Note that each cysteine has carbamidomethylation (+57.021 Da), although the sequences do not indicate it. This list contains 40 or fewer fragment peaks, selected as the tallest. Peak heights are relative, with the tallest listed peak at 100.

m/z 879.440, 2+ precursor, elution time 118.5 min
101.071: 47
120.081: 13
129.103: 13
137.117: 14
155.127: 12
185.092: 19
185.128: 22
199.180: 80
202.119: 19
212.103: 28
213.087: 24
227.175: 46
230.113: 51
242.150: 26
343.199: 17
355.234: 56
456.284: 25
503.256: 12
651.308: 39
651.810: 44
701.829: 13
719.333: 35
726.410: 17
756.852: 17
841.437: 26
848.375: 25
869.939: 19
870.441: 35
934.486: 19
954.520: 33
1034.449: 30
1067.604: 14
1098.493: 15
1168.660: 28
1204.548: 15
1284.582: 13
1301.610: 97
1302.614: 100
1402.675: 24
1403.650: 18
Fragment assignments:
y4: 503.256
y6: 719.333
y7: 848.375
y8: 1034.449
y10: 1204.548
y11: 1301.610
y11++: 651.308
y12: 1402.675
y12++: 701.829
b2: 227.175
b3: 355.234
b4: 456.284
y1-H2O: 129.103
y11-NH3: 1284.582
y13-H2O++: 756.852
a2: 199.180
precursor-H2O++: 869.939
precursor-NH3++: 870.441
int QT-CO: 202.119
int QT-H2O: 212.103
int QT: 230.113
int IQ: 242.150
int IQT: 343.199
immonium Q: 101.071
y11++ iso1: 651.810
y11 iso1: 1302.614
Peptide: IIQTPGLWESENQNK picked at isotope +1
Match confidence: 0.90
Calculated monoisotopic mass: 1755.8792 Da; Intensity explained: 77%; Backbone bonds with an ion: 8 of 14; Protein match: Ras-related protein Rab-18 (RAB18, Q9NP72); Location: 169-183; Species: Homo sapiens; Observed mass: 1756.865 Da (M+1 peak)

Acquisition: The sample is from Homo sapiens. Peptides were generated by digestion with trypsin. Fragmentation mode: HCD.